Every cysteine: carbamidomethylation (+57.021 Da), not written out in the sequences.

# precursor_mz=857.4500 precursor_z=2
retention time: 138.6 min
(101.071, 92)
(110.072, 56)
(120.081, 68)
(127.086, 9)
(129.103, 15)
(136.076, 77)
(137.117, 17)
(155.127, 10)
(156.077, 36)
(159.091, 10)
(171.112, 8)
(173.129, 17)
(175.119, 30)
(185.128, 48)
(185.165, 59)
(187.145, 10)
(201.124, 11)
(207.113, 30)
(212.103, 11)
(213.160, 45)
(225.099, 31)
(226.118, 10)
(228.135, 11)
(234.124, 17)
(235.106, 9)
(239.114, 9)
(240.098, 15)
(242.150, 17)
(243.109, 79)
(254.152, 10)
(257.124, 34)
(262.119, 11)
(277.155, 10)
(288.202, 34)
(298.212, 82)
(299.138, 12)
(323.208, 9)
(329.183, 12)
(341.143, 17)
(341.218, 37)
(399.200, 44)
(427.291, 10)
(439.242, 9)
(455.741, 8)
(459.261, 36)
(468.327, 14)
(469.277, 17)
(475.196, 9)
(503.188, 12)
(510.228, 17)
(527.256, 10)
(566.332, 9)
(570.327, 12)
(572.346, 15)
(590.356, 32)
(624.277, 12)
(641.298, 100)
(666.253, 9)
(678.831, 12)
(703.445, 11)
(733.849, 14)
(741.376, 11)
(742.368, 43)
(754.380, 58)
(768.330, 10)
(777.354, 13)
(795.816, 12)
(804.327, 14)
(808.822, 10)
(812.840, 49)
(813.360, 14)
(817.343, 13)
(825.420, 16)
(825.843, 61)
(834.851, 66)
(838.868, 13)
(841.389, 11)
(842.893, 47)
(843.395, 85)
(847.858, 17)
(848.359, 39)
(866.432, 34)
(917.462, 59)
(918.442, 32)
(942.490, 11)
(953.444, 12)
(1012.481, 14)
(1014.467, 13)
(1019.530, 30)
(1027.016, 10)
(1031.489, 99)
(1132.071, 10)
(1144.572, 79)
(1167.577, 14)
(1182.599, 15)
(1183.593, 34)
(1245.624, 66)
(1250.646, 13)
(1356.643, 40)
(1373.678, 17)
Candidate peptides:
- VLQQTLNYINQGVSH, probability 0.99
Modified residues: none | Calculated monoisotopic mass: 1712.8846 Da | Matched intensity: 45% | Organism: Homo sapiens | Measured neutral mass: 1712.885 Da | Residues whose order the peaks leave open: V1-L2, N7-Y8, G12-V13
Peak identities:
  641.298 y6
  1031.489 y9
  101.071 Q immonium
  1144.572 y10
  243.109 y2
  136.076 Y immonium
  1245.624 y11
  185.165 a2
  754.380 y7
  110.072 H immonium
  213.160 b2
  399.200 y4
  742.368 y13-H2O++
  1356.643 y12-NH3
  341.218 b3
  156.077 y1
  257.124 internal QQ
  225.099 y2-H2O
  1373.678 y12
  242.150 internal LQ
  510.228 y5-NH3
  469.277 b4
  1014.467 y9-NH3
  624.277 y6-NH3
  678.831 y12-NH3++
  329.183 internal TLN
  570.327 b5
  228.135 internal LN
  277.155 internal YI
  527.256 y5
  323.208 b3-H2O

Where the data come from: The sample was obtained from Homo sapiens. The peptide ions were fragmented by HCD.